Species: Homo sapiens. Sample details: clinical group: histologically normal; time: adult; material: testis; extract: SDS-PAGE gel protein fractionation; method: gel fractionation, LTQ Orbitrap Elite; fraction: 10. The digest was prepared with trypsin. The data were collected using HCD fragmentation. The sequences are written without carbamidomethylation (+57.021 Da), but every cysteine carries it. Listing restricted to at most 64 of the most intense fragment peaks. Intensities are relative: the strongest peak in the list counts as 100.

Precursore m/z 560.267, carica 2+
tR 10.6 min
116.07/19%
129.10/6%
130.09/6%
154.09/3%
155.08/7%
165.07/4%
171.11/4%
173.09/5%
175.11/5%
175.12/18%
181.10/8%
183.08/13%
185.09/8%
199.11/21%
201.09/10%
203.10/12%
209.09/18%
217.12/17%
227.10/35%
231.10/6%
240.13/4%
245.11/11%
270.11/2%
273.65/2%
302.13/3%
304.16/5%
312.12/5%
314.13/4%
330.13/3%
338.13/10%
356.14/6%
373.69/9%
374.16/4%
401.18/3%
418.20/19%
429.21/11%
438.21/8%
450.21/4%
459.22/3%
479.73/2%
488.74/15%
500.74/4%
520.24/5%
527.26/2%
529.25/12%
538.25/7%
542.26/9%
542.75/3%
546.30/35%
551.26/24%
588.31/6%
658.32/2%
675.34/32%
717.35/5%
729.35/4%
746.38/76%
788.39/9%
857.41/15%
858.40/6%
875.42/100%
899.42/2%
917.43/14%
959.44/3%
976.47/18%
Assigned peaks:
ion	m/z
a(1)	116.07
internal-EA-CO	173.09
y(1)	175.12
internal-EA-H2O	183.08
internal-EA	201.09
internal-TE-CO	203.10
a(2)	217.12
b(2)-H2O	227.10
internal-TE	231.10
b(2)	245.11
y(4)++	273.65
internal-TEA	302.13
y(2)	304.16
internal-EAE-H2O	312.12
internal-EAE	330.13
b(3)-H2O	356.14
y(6)++	373.69
b(3)	374.16
y(3)-NH3	401.18
y(3)	418.20
y(7)-H2O++	429.21
y(7)++	438.21
y(8)-H2O++	479.73
y(8)++	488.74
y(4)	546.30
prec-H2O++	551.26
y(5)-NH3	658.32
y(5)	675.34
y(6)-NH3	729.35
y(6)	746.38
y(7)-H2O	857.41
y(7)-NH3	858.40
y(7)	875.42
y(8)-NH3	959.44
y(8)	976.47
Best match: [Acetyl]-TTEAEKNER
How sure: 0.99
Modifications: acetylation on the N-terminus
Calculated mass: 1118.5204 Da
Bonds covered: 8 of 8
Protein match: Moesin (MSN, P26038)
Taxon: Homo sapiens
Neutral mass: 1118.519 Da
Order taken from the database: none